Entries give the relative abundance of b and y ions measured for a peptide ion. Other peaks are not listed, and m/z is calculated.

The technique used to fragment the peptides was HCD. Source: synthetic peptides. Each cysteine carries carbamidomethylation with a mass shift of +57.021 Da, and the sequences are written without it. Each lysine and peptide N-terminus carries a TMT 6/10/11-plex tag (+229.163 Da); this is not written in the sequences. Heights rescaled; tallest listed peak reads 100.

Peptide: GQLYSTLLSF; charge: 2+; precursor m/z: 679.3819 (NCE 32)
166.09 18 y(1)
253.12 33 y(2)
366.20 3 y(3)
415.25 7 b(2)
528.33 43 b(3)
691.40 37 b(4)
778.43 22 b(5)
879.48 100 b(6)
992.56 100 b(7)
1105.65 30 b(8)
1192.68 2 b(9)

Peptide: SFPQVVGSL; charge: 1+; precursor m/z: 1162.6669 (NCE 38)
219.13 2 y(2)
276.16 2 y(3)
317.20 97 b(1)
375.22 1 y(4)
464.27 100 b(2)
474.29 1 y(5)
561.32 10 b(3)
689.38 88 b(4)
699.40 4 y(7)
788.45 34 b(5)
887.52 9 b(6)
944.54 4 b(7)
1031.57 1 b(8)

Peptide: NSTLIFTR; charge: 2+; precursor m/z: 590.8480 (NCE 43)
175.12 69 y(1)
276.17 11 y(2)
344.21 19 b(1)
423.24 10 y(3)
431.25 15 b(2)
532.29 61 b(3)
536.32 7 y(4)
645.38 100 b(4)
649.40 8 y(5)
750.45 6 y(6)
758.46 48 b(5)
837.48 13 y(7)
905.53 9 b(6)

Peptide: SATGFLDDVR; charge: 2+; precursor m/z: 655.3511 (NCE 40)
175.12 24 y(1)
274.19 100 y(2)
317.20 9 b(1)
388.24 7 b(2)
389.21 9 y(3)
489.29 5 b(3)
546.31 9 b(4)
693.38 9 b(5)
806.46 2 b(6)
821.42 1 y(7)
921.49 4 b(7)
993.50 1 y(9)
1036.51 7 b(8)

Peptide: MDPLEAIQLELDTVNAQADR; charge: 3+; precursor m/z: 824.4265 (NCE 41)
175.12 49 y(1)
290.15 4 y(2)
361.18 5 y(3)
476.24 67 b(2)
489.24 7 y(4)
560.28 9 y(5)
573.29 39 b(3)
674.32 24 y(6)
686.37 41 b(4)
773.39 13 y(7)
815.42 70 b(5)
874.44 35 y(8)
886.45 100 b(6)
989.46 29 y(9)
999.54 23 b(7)
1102.55 20 y(10)
1127.60 12 b(8)
1231.59 16 y(11)
1344.68 8 y(12)

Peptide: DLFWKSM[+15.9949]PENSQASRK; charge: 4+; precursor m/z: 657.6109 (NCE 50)
266.69 2 y(2) 2+
310.21 1 y(3) 2+
345.20 100 b(1)
345.73 1 y(4) 2+
376.28 39 y(1)
409.76 2 y(5) 2+
453.27 1 y(6) 2+
458.28 45 b(2)
510.29 6 y(7) 2+
574.85 11 b(5) 2+
605.35 30 b(3)
618.36 6 b(6) 2+
623.34 5 y(9) 2+
690.45 2 y(4)
791.43 5 b(4)
905.54 1 y(6)
1019.58 2 y(7)
1245.67 3 y(9)

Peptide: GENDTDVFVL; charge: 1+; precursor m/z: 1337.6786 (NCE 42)
231.17 1 y(2)
287.19 22 b(1)
416.23 30 b(2)
530.28 17 b(3)
645.30 64 b(4)
746.35 10 b(5)
861.38 100 b(6)
960.45 5 b(7)
1107.52 2 b(8)

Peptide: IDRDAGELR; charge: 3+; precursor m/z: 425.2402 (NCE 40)
175.12 100 y(1)
288.20 43 y(2)
307.69 8 b(3) 2+
343.25 20 b(1)
365.21 16 b(4) 2+
400.73 4 b(5) 2+
408.72 19 y(7) 2+
417.25 8 y(3)
429.24 17 b(6) 2+
458.28 36 b(2)
466.23 6 y(8) 2+
474.27 38 y(4)
493.76 25 b(7) 2+
545.30 37 y(5)
660.33 19 y(6)
986.51 2 b(7)

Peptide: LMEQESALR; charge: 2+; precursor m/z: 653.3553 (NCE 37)
175.12 100 y(1)
288.20 7 y(2)
343.25 50 b(1)
359.24 6 y(3)
446.27 49 y(4)
474.29 34 b(2)
603.34 44 b(3)
703.37 35 y(6)
731.40 38 b(4)
832.42 32 y(7)
860.44 39 b(5)
947.47 36 b(6)
963.46 57 y(8)
1018.51 39 b(7)

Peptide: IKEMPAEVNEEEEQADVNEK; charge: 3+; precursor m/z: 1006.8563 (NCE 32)
343.25 3 b(1)
350.76 4 b(2) 2+
376.28 39 y(1)
415.28 17 b(3) 2+
480.80 32 b(4) 2+
505.32 19 y(2)
529.33 5 b(5) 2+
564.85 18 b(6) 2+
619.36 66 y(3)
629.37 100 b(7) 2+
678.90 61 b(8) 2+
700.51 6 b(2)
718.43 44 y(4)
735.92 53 b(9) 2+
800.44 67 b(10) 2+
829.55 13 b(3)
833.46 68 y(5)
864.97 68 b(11) 2+
904.49 66 y(6)
929.49 59 b(12) 2+
960.60 23 b(4)
994.01 49 b(13) 2+
1032.55 27 y(7)
1058.04 28 b(14) 2+
1093.56 15 b(15) 2+
1128.69 5 b(6)
1151.07 21 b(16) 2+
1161.59 19 y(8)
1200.60 5 b(17) 2+
1257.73 14 b(7)
1290.64 13 y(9)
1356.80 11 b(8)
1419.68 7 y(10)
1470.84 3 b(9)